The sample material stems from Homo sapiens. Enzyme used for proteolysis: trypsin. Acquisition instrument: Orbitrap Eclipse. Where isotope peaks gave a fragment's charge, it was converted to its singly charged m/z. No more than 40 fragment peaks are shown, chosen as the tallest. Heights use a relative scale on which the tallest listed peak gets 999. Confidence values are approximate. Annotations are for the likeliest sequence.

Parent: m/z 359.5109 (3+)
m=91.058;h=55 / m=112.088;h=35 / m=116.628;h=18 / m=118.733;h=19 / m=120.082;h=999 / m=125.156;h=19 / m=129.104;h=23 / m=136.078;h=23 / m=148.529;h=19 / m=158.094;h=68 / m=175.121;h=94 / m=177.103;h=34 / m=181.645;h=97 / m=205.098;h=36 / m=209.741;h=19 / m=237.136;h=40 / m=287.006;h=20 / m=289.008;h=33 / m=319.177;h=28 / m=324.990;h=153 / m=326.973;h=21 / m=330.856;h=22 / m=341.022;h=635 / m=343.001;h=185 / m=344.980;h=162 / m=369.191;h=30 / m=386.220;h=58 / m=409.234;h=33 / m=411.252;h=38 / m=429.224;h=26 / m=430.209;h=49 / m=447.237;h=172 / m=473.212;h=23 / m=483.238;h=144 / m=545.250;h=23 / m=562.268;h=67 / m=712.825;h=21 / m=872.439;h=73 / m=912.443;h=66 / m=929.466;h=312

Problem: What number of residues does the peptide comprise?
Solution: It has 10 residues.

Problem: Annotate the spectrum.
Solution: 175.121 (y1 +R), 319.177 (y3 +GS), 447.237 (y4 +Q), 562.268 (y5 +D), 872.439 (y8 +GPR), 929.466 (y9 +G), 205.098 (b2 +FG), 158.094 (y1-NH3), 429.224 (y4-H2O), 430.209 (y4-NH3), 912.443 (y9-NH3), 177.103 (a2), 369.191 (int PRD), 112.088 (imm(R-NH3)), 120.082 (imm(F))

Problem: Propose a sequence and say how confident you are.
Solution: FGGPRDQGSR
Match probability: 99%

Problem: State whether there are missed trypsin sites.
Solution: Cleavage did not occur after R5; the total is 1.